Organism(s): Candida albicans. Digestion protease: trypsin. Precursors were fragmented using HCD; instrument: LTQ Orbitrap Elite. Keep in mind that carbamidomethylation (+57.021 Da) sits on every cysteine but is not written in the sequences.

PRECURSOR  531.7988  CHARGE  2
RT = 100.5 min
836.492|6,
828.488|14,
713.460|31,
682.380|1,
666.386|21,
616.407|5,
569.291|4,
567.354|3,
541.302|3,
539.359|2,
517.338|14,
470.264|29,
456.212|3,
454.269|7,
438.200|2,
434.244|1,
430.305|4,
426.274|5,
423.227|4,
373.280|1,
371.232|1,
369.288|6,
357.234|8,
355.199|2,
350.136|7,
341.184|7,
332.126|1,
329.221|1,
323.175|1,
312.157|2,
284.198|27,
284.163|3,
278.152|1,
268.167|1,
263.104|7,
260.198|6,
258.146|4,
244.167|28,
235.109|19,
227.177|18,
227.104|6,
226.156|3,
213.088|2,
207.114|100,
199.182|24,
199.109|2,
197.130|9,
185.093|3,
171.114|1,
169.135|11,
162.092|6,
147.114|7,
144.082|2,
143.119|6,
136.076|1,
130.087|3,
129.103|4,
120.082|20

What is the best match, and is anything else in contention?
1) SFDPVSGILK [99%]

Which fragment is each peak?
147.11: y1, 260.20: y2, 373.28: y3, 430.31: y4, 517.34: y5, 616.41: y6, 713.46: y7, 357.23: y7++, 828.49: y8, 235.11: b2, 350.14: b3, 129.10: y1-H2O, 130.09: y1-NH3, 332.13: b3-H2O, 207.11: a2, 143.12: int GI-CO, 169.14: int PV-CO, 171.11: int GI, 185.09: int DP-CO, 197.13: int PV, 213.09: int DP, 258.15: int SGI, 263.10: int FD, 284.16: int PVS, 312.16: int DPV, 341.18: int PVSG, 371.23: int SGIL, 454.27: int PVSGI, 567.35: int PVSGIL, 120.08: Imm-F
Probably mixed in: LLGIPVPEPK/2 at m/z 531.84, with 227.18: b2, 244.17: y2, 284.20: b3, 470.26: y4, 666.39: y6, 836.49: y8